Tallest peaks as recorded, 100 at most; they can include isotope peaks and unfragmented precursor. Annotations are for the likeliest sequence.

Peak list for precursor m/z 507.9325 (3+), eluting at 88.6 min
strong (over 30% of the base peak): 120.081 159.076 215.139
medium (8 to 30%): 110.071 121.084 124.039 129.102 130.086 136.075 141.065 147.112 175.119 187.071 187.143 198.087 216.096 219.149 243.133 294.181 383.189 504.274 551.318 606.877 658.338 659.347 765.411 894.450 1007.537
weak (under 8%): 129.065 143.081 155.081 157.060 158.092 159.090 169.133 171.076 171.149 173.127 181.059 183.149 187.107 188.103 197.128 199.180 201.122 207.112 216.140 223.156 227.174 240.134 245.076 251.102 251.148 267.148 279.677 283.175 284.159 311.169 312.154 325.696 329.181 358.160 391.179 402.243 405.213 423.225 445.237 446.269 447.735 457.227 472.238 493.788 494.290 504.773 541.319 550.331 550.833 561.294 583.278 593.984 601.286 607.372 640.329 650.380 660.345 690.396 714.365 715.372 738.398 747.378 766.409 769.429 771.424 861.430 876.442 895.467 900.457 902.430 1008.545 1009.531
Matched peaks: y1 147.112, y2 294.181, y3 423.225, y4 551.318, y5 650.380, y5^2 325.696, y6 765.411, y7 894.450, y7^2 447.735, y8 1007.537, y8^2 504.274, b2 187.071, y1-H2O 129.102, y1-NH3 130.086, y3-H2O 405.213, y7-H2O 876.442, a2 159.076, NTI-H2O internal 311.169, NTI internal 329.181, LED internal 358.160, LEDV internal 457.227, EDVK internal 472.238, imm. F 120.081, imm. F 13C 121.084, y8^2 13C 504.773, y6 13C 766.409, y8 13C 1008.545
What it could be:
  GENTILEDVKEFK: firm, 99%
Mods: none | Precursor mass error: +2.3 ppm | Backbone bonds with an ion: 9 of 12 | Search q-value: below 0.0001 | Measured neutral mass: 1520.776 Da

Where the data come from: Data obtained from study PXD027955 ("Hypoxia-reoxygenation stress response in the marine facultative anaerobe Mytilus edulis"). Organism of origin: Mytilus edulis. Experimental condition: material: digestive gland mitochondria; extract: phosphoprotein enrichment; treatment: normoxic control. Digestion enzyme: trypsin. MS used: Q Exactive.